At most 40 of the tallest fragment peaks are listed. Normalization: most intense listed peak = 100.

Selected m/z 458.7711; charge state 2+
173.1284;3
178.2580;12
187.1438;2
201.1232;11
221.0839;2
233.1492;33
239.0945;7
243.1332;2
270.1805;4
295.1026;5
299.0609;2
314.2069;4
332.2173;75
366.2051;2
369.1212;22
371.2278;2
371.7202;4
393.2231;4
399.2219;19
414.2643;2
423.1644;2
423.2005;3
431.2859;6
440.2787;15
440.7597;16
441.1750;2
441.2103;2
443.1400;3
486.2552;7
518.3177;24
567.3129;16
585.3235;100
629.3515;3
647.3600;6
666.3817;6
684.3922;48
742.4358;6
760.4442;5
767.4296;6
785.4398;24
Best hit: GVIESVVTI [99%]
Modifications: none | Bonds covered: 7 of 8 | Organism: Homo sapiens
Fragment matches: int. VT-CO 173.1284 | int. VT 201.1232 | y2 233.1492 | int. IE 243.1332 | b3 270.1805 | y3-H2O 314.2069 | y3 332.2173 | a4 371.2278 | b4 399.2219 | y4 431.2859 | b5 486.2552 | y5 518.3177 | b6-H2O 567.3129 | b6 585.3235 | y6-H2O 629.3515 | y6 647.3600 | b7-H2O 666.3817 | b7 684.3922 | y7-H2O 742.4358 | y7 760.4442 | b8-H2O 767.4296 | b8 785.4398

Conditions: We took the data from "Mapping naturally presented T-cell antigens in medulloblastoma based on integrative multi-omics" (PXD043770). Taxonomy: Homo sapiens. Experimental condition: material: brain tumor tissue; clinical group: medulloblastoma; extract: HLA class I immunoprecipitation (W6/32). The peptides were measured without protease digestion. MS/MS on Orbitrap Fusion Lumos, fragmentation by CID.